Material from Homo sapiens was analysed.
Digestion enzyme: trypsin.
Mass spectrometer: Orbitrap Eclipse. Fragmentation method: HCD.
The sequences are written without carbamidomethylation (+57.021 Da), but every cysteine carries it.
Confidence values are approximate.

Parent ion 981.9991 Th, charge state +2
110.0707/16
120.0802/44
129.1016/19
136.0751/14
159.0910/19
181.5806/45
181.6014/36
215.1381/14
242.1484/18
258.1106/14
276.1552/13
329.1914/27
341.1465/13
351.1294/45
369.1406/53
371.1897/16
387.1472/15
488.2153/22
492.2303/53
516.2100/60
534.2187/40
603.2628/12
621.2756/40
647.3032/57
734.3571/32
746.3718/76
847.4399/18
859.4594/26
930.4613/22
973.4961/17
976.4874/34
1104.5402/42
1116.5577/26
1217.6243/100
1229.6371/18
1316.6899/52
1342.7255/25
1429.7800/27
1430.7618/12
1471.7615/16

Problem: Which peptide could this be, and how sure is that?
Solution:
1. [-17.0265]-QSTSFLVLQEILESEEK 99%

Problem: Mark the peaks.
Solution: 120.08: Imm-F; 129.10: y1-H2O+; 242.15: int. LQ; 258.11: int. QE; 276.16: y2+; 369.14: b4-H2O+; 371.19: int. LQE; 387.15: b4+; 492.23: y4+; 516.21: b5-H2O+; 534.22: b5+; 603.26: y5-H2O+; 621.28: y5+; 647.30: b6+; 734.36: y6+; 746.37: b7+; 847.44: y7+; 859.46: b8+; 976.49: y8+; 1104.54: y9+; 1116.56: b10+; 1217.62: y10+; 1229.64: b11+; 1316.69: y11+; 1342.73: b12+; 1429.78: y12+; 1471.76: b13+

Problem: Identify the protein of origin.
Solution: PDZ and LIM domain protein 1 (PDLIM1, O00151), residues 212 to 228.

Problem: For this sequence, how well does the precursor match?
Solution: Theoretical m/z = 981.9990, thus error = +0.1 ppm.

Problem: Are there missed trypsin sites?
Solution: None were missed.

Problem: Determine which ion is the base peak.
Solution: Ion y10+ is the peak at m/z 1217.6243: the last 10 residues (LQEILESEEK), charge 1+.